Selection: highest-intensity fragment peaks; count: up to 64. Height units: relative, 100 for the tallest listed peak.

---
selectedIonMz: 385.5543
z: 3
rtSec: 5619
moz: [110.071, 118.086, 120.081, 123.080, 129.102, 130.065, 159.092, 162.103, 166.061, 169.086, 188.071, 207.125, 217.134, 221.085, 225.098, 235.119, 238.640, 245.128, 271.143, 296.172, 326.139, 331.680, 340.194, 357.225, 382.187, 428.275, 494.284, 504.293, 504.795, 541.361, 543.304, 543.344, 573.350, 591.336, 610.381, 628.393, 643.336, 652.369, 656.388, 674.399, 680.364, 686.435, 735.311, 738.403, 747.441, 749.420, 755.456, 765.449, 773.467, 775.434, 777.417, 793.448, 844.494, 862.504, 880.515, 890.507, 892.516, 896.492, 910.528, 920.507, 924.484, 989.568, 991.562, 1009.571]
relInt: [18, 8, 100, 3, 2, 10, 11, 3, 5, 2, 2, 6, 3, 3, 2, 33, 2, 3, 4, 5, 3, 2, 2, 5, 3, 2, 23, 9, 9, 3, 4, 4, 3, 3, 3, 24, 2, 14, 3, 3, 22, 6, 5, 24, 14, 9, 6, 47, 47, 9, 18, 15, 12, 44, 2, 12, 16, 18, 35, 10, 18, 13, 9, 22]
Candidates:
  FPHSLRWIV, probability 99%
Mods: none | Chemical formula: C57H83N15O11 | Calculated mass: 1153.6396 Da | Precursor error: +1.2 ppm | Intensity explained: 57% | Protein: GTPase-activating protein and VPS9 domain-containing protein 1 (GAPVD1, Q14C86) | Protein positions: 276-284 | Residues whose order the peaks leave open: none
Marked peaks: 110.07 -> Imm-H | 118.09 -> y1 | 120.08 -> Imm-F | 159.09 -> Imm-W | 207.13 -> int. PH-CO | 217.13 -> a2 | 225.10 -> int. HS | 235.12 -> int. PH | 245.13 -> b2 | 357.23 -> int. SLR | 382.19 -> b3 | 494.28 -> int. HSLR | 504.29 -> y8++ | 504.80 -> y8++ isotope | 543.30 -> int. SLRW | 573.35 -> y4 | 591.34 -> int. PHSLR | 686.44 -> y5 | 738.40 -> b6 | 755.46 -> y6-H2O | 773.47 -> y6 | 777.42 -> int. PHSLRW | 892.52 -> y7-H2O | 896.49 -> a7 | 910.53 -> y7 | 924.48 -> b7 | 989.57 -> y8-H2O

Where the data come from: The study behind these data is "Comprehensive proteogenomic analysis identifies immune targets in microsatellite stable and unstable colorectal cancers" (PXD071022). Organism(s): Homo sapiens. Sample details: material: primary tumor tissue (colon); clinical group: colorectal adenocarcinoma; extract: HLA class I peptides (W6/32 immunoprecipitation). Prep note: protease digestion skipped. The mass spectrometer was Orbitrap Ascend.